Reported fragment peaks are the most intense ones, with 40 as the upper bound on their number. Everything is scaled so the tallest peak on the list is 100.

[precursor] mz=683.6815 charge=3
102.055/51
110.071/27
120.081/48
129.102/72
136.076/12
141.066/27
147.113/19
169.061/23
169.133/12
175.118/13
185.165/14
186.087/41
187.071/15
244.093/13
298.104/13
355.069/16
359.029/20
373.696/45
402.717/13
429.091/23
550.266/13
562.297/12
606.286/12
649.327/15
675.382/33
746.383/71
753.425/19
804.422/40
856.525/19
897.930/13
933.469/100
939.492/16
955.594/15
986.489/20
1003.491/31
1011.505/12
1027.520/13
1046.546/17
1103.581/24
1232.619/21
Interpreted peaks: 175.118 y1, 550.266 y4, 649.327 y5, 746.383 y6, 373.696 y6²⁺, 1003.491 y9, 562.297 b4, 675.382 b5, 804.422 b6, 402.717 b6²⁺, 933.469 b7, 1046.546 b8, 1103.581 b9, 1232.619 b10, 753.425 y7-CH4SO, 939.492 y9-CH4SO, 169.061 internal GE-H2O, 187.071 internal GE, 102.055 imm. E, 136.076 imm. Y
Ranked matches: {"REYLLEELGEAPVDLM[Oxidation]R": "99%"}
Mods: oxidation on M16; Molecular formula: C89H145N23O30S; Error: -1.1 ppm; Bond coverage: 11 of 16; Organism: Saccharomyces cerevisiae; Order taken from the database: R1-L4, D14-M16

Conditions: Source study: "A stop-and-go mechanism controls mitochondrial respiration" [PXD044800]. Species of origin: Saccharomyces cerevisiae. The sample: material: mitochondria. Proteolysis: trypsin. Acquisition was done on Orbitrap Exploris 480.